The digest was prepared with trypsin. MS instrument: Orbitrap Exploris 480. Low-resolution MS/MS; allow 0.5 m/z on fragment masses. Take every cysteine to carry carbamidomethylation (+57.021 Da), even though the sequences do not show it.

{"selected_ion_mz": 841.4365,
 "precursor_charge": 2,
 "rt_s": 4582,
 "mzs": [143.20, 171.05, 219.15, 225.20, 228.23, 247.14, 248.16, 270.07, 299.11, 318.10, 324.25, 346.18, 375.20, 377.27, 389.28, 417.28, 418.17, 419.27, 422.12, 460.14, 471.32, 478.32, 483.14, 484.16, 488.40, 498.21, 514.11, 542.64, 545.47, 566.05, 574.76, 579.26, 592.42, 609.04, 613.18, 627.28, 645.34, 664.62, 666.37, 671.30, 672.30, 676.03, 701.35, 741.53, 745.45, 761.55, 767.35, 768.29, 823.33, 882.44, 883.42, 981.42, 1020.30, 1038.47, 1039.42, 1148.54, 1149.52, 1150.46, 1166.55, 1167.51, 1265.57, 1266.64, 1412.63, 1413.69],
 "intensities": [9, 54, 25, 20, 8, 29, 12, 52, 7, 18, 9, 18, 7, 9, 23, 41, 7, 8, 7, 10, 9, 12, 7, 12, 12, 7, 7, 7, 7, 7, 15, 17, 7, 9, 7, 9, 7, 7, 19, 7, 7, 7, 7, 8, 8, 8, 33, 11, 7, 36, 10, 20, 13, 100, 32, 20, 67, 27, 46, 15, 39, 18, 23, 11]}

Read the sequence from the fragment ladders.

Taking the precursor at m/z 841.4365 with its charge of 2+, we get a neutral mass of 1680.858 Da.

We read the y series from the C-terminus, starting from water plus a proton (19.018):
y2 248.16: +229.14 = a gap that could be D + N, or K/Q + T
y3 377.27: +129.11 = E
y4 478.32: +101.05 = T
y5 579.26: +100.94 = T
y6 666.37: +87.11 = S
y7 767.35: +100.98 = T
y8 882.44: +115.09 = D
y9 981.42: +98.98 = V
y10 1038.47: +57.05 = G
y11 1166.55: +128.08 = K/Q
y12 1265.57: +99.02 = V
y13 1412.63: +147.06 = F
Gap between the last y ion and the whole peptide (MH+): 269.24 = a gap that could be L/I + R

b series, N-terminal end first, starting from the mass of a proton (1.007):
b2 171.05: +170.04 = a gap that could be A + V, or G + L/I
b3 270.07: +99.02 = V
b4 417.28: +147.21 = F
b 701.35: +284.07 = a gap that could be F + H, or H + M(+15.99), or K/Q + R

Partial sequence: [170.04]VFV(K/Q)GVDTSTTE[229.14].

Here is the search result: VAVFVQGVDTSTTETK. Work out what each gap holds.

VA weighs 170.106, for the gap of 170.04.
TK weighs 229.143, for the gap of 229.14.
Calculated mass 1680.857 Da; observed 1680.858 Da.

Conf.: 0.99
Peaks accounted for:
143.20	a2
171.05	b2
248.16	y2
270.07	b3
377.27	y3
389.28	a4
417.28	b4
418.17	b4 isotope
460.14	y4-H2O
478.32	y4
498.21	b5-H2O
574.76	y11-H2O(2+)
579.26	y5
627.28	b6-NH3
666.37	y6
701.35	b7
767.35	y7
768.29	y7 isotope
882.44	y8
883.42	y8 isotope
981.42	y9
1038.47	y10
1039.42	y10 isotope
1148.54	y11-H2O
1149.52	y11-NH3
1150.46	y11-NH3 isotope
1166.55	y11
1167.51	y11 isotope
1265.57	y12
1266.64	y12 isotope
1412.63	y13
1413.69	y13 isotope